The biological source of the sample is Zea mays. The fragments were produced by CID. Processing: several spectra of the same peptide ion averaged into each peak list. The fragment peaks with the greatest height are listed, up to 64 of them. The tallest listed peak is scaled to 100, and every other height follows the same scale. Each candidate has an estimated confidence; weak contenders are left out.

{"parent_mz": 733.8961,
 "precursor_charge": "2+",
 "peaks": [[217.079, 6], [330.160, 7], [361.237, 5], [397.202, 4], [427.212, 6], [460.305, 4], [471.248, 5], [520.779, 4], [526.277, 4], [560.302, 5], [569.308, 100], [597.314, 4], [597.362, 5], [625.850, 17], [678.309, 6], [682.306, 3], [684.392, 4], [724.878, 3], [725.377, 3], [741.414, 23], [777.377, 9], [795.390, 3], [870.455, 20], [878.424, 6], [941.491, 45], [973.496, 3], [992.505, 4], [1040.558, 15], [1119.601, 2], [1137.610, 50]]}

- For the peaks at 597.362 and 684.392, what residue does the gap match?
  The residue mass of serine (S) is 87.032, which matches the gap of 87.030.

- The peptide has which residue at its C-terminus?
  The residue is lysine (K).

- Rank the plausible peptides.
  TDIPVAEGSHVTIK (99%)

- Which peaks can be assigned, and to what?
  217.079 -> b2, 330.160 -> b3, 361.237 -> y3, 397.202 -> PVAE internal, 427.212 -> b4, 460.305 -> y4, 471.248 -> y9(2+), 520.779 -> y10(2+), 526.277 -> b5, 560.302 -> y11-H2O(2+), 569.308 -> y11(2+), 597.314 -> b6, 597.362 -> y5, 625.850 -> y12(2+), 684.392 -> y6, 724.878 -> p-H2O(2+), 725.377 -> p-NH3(2+), 741.414 -> y7, 870.455 -> y8, 941.491 -> y9, 1040.558 -> y10, 1119.601 -> y11-H2O, 1137.610 -> y11

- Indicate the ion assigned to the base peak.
  The peak at m/z 569.308 is the ion y11(2+), which here means the last 11 residues (PVAEGSHVTIK), charge 2+.

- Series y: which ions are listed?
  y3, y4, y5, y6, y7, y8, y9, y10, y11 and y12.

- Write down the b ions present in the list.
  b2, b3, b4, b5 and b6.

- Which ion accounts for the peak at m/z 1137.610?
  What appears at m/z 1137.610 is y11, namely the last 11 residues (PVAEGSHVTIK), charge 1+.